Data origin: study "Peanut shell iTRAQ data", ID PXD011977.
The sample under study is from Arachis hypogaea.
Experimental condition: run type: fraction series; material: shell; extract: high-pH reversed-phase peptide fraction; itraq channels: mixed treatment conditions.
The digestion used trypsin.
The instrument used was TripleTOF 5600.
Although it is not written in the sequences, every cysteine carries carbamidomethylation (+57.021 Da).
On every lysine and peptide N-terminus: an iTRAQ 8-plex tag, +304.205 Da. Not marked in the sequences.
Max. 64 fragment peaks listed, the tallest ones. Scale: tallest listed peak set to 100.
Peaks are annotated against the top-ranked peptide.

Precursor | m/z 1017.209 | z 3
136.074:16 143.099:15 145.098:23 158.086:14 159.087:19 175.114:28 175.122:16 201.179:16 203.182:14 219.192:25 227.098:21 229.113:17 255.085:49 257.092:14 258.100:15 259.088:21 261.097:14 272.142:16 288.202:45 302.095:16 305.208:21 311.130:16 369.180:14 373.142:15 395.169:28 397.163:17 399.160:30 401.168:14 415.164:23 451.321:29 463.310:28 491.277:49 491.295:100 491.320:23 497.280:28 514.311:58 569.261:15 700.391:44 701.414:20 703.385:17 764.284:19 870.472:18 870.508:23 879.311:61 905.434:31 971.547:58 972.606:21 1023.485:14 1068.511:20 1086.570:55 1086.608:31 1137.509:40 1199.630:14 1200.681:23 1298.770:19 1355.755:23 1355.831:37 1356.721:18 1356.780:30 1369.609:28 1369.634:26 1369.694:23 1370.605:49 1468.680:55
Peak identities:
y1 +R: 175.122
y2 +L: 288.202
y4 +PE: 514.311
y5 +W: 700.391
y7 +GI: 870.508
y8 +T: 971.547
y9 +D: 1086.570
y12 +GVL: 1355.755
b1 +W: 491.295
b3 +PD: 703.385
b5 +SD: 905.434
b6 +Y: 1068.511
b9 +ADD: 1369.609
b10 +V: 1468.680
y4-NH3: 497.280
a1: 463.310
immonium Y: 136.074
Candidates: {"WPDSDYADDVIIGVLDTGIWPELR": "99%"}
Molecular formula: C133[13C]7H209N32[15N]O43; Peptide ends: one end was not made by the enzyme; Stretches of unproven order: P2-D3, S4-D5, A7-D9, G13-L15, G18-I19, P21-E22